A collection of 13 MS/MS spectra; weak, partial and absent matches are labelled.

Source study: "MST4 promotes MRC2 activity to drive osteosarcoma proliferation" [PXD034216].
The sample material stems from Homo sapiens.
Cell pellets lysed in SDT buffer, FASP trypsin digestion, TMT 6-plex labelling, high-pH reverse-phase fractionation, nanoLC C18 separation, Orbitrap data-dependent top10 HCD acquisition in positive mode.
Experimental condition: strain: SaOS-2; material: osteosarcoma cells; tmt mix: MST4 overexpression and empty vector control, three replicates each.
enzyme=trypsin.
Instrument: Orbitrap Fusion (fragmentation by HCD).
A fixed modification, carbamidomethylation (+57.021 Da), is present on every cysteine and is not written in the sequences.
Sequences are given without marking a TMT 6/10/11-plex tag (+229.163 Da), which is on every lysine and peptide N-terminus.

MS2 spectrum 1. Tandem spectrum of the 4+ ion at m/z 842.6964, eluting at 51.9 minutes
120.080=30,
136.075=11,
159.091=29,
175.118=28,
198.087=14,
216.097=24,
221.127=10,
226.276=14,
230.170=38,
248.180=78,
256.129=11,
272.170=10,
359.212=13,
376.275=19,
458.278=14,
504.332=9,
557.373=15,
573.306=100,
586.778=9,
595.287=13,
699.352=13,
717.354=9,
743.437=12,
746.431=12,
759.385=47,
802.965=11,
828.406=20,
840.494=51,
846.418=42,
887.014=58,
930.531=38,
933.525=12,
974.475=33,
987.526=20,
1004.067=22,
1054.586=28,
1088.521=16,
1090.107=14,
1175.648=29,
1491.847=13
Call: no reliable match

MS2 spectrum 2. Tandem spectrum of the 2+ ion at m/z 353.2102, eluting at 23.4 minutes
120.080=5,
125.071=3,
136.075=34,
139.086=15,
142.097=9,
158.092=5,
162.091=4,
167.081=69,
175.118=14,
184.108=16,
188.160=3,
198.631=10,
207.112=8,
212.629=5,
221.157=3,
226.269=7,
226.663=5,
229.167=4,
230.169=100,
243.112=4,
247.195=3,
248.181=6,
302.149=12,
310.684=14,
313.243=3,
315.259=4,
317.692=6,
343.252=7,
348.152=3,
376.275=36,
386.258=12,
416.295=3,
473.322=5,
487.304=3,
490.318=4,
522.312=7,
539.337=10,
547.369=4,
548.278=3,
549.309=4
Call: unassigned

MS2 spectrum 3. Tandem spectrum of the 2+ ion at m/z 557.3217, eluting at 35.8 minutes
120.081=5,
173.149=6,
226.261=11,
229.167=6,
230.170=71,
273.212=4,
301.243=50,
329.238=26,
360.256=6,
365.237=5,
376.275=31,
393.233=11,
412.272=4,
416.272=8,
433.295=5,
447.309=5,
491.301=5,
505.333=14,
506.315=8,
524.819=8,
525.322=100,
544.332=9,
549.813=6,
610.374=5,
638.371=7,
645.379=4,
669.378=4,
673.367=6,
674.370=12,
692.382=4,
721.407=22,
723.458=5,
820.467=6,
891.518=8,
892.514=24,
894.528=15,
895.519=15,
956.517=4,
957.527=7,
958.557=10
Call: no reliable match

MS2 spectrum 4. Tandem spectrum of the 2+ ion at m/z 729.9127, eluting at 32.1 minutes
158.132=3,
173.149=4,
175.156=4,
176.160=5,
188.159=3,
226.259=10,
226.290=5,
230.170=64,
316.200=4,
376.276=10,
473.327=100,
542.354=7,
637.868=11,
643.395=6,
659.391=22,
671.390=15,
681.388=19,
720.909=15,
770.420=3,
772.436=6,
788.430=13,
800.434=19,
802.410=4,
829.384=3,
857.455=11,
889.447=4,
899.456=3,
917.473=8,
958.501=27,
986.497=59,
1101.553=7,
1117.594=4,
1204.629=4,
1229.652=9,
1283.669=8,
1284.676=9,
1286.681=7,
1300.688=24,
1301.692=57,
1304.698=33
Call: no reliable match

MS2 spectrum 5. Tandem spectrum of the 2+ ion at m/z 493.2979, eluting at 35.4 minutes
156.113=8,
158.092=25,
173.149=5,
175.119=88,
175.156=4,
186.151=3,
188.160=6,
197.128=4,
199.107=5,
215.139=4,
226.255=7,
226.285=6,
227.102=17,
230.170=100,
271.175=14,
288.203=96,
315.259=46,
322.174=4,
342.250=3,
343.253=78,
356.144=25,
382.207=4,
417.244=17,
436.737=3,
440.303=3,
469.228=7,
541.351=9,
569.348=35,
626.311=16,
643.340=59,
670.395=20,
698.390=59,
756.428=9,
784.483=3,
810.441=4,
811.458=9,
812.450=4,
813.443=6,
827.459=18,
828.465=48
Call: unidentified

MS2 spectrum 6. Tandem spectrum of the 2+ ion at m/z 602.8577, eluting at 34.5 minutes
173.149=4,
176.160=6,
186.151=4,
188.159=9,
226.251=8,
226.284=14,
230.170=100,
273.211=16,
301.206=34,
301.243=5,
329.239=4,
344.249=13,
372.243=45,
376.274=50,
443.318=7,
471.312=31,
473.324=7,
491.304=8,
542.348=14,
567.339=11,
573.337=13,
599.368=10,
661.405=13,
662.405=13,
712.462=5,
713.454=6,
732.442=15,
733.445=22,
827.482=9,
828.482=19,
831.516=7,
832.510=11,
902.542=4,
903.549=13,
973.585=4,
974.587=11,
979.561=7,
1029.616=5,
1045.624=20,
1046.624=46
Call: unknown

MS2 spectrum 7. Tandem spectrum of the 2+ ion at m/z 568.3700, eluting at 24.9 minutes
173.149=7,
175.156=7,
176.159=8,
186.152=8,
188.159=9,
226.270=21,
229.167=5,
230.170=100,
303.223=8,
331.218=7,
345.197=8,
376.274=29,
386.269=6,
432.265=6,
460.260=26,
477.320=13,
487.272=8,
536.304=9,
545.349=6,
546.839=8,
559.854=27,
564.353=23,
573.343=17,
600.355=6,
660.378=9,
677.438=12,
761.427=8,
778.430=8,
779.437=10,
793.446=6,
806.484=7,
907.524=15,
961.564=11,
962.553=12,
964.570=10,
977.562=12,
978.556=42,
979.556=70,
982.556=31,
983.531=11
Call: not identified

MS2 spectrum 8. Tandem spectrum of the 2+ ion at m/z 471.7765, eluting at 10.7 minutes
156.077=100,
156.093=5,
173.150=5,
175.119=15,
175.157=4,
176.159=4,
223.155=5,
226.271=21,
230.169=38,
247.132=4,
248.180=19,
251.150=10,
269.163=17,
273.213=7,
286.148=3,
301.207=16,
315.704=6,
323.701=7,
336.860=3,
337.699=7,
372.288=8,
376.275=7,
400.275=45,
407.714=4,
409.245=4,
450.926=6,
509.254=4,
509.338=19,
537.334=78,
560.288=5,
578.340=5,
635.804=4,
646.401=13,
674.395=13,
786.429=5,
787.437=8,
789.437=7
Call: unknown

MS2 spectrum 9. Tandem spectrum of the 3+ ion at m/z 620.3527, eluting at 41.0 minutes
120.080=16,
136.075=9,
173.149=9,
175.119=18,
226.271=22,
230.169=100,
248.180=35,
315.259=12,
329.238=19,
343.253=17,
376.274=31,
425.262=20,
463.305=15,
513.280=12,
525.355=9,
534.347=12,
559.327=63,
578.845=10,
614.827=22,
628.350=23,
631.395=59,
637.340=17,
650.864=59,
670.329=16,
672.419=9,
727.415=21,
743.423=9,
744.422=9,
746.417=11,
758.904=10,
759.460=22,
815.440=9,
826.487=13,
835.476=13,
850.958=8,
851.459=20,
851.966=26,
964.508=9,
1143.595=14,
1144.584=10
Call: no confident match

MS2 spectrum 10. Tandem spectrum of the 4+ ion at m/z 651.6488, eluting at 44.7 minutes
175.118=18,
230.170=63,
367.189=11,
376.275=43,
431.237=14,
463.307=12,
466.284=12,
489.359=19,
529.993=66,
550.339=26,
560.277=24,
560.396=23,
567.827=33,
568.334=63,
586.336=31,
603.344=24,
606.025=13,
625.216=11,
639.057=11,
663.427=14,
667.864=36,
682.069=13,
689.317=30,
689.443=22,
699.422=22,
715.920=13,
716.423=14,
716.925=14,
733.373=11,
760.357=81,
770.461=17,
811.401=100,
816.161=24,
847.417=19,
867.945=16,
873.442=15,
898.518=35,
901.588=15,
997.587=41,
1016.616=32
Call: unassigned

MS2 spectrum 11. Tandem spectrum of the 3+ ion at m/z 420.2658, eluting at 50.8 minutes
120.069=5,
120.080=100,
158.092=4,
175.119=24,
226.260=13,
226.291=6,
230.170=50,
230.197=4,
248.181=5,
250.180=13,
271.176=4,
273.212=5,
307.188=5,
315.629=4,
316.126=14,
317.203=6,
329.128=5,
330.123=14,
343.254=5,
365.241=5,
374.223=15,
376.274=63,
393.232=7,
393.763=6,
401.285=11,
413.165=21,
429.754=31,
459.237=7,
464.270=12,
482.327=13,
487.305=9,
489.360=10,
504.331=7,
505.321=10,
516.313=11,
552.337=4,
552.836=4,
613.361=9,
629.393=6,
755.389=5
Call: IRFPDILR
Reliability: very likely, 95%
Formula: C56[13C]4H100N15[15N]O13
Calculated monoisotopic mass: 1257.7760 Da
Error: -0.4 ppm
Fragment ions:
  120.080 immonium F
  158.092 y1-NH3
  175.119 y1
  230.170 cleaved tag
  250.180 b2^2
  271.176 y2-NH3
  307.188 y5^2
  343.254 b1
  401.285 y3
  429.754 b5^2
  482.327 b2-NH3
  516.313 y4
  613.361 y5
  629.393 b3-NH3

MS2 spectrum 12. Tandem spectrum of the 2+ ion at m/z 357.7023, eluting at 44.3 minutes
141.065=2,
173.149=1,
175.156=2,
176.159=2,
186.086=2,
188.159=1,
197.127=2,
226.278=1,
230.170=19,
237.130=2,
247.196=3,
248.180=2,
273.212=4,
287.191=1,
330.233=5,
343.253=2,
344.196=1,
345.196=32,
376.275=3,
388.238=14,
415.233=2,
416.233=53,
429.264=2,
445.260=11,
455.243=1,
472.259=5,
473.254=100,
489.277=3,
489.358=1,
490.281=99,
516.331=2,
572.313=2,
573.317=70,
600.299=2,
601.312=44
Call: no reliable match

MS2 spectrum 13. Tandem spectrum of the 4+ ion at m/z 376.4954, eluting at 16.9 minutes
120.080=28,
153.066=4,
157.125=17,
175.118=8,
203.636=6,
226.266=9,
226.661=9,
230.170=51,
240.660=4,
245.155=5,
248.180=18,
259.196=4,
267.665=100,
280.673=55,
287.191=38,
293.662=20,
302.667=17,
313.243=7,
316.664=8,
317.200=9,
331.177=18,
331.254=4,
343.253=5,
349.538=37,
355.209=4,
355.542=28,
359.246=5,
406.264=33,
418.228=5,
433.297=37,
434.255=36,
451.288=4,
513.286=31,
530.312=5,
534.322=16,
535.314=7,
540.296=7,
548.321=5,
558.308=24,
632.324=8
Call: no confident match